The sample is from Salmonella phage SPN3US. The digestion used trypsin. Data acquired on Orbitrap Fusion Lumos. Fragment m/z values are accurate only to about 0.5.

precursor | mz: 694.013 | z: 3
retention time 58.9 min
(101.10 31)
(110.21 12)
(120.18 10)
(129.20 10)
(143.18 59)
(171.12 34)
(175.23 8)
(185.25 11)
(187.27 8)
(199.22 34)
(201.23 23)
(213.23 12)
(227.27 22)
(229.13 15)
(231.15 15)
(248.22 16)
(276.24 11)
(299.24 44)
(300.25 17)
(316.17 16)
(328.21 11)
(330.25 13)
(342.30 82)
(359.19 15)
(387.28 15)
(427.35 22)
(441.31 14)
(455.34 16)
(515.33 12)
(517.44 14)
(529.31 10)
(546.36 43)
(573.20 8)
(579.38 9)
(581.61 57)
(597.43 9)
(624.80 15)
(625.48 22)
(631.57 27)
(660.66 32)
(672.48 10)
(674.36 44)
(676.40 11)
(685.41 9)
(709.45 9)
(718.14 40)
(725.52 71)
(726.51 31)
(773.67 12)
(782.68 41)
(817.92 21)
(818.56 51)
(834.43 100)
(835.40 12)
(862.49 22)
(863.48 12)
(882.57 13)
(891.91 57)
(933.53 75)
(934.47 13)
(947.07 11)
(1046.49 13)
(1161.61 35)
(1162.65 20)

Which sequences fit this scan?
GLQFAEDASPMAHPIRPDK 99%

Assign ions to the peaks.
{"immonium H": 110.21, "immonium F": 120.18, "y1-H2O": 129.20, "a2": 143.18, "b2": 171.12, "b3": 299.24, "y3": 359.19, "y4": 515.33, "y10 2+": 581.61, "y11 2+": 624.80, "y12 2+": 660.66, "y13 2+": 718.14, "y6": 725.52, "y6 13C": 726.51, "y14 2+": 782.68, "y15 2+": 817.92, "y7": 862.49, "y7 13C": 863.48, "y16-H2O 2+": 882.57, "y16 2+": 891.91, "y8": 933.53, "y8 13C": 934.47, "y10": 1161.61, "y10 13C": 1162.65}

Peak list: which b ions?
b2 and b3.

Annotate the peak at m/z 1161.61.
m/z 1161.61, ion y10, the last 10 residues (PMAHPIRPDK), charge 1+.